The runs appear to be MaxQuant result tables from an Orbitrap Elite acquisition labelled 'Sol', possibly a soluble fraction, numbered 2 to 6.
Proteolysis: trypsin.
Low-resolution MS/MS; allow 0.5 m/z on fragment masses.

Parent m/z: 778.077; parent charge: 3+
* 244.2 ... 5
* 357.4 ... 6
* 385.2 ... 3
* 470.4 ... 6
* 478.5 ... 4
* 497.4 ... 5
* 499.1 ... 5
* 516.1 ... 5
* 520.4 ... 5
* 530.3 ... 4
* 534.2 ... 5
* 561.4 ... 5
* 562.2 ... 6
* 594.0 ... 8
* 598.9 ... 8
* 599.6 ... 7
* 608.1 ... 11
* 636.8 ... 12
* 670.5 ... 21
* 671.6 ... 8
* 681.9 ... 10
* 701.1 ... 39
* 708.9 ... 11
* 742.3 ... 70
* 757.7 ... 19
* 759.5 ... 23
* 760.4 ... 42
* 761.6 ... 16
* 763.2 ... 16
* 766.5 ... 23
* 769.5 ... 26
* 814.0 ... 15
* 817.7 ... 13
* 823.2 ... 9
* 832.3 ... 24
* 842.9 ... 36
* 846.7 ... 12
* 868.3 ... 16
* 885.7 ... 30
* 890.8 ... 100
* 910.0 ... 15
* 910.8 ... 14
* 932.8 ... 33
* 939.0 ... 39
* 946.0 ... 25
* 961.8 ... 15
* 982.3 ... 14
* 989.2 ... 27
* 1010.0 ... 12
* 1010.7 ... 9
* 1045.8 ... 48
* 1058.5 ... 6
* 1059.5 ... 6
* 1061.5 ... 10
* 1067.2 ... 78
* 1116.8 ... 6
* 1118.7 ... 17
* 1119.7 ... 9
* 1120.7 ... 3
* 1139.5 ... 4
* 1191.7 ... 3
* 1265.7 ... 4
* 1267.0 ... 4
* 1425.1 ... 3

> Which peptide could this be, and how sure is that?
{"SDVTHKQLSAFGEYVAEILPK": "confident, 99%"}

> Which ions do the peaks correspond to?
244.2 is y2, 357.4 is y3, 470.4 is y4, 670.5 is y6, 769.5 is y7, 932.8 is y8, 1118.7 is y10, 1265.7 is y11, 499.1 is b9^2+, 534.2 is b10^2+, 608.1 is b11^2+, 636.8 is b12^2+, 701.1 is b13^2+, 832.3 is b15^2+, 598.9 is b11-H2O^2+, 823.2 is b15-H2O^2+, 671.6 is y6 isotope, 1119.7 is y10 isotope

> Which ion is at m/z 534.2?
m/z: 534.2 | Ion: b10^2+ | Description: the first 10 residues (SDVTHKQLSA), charge 2+

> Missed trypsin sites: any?
1, on the C-terminal side of K6.

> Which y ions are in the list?
y2, y3, y4, y6, y7, y8, y10 and y11.

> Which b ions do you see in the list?
b9, b10, b11, b12, b13 and b15.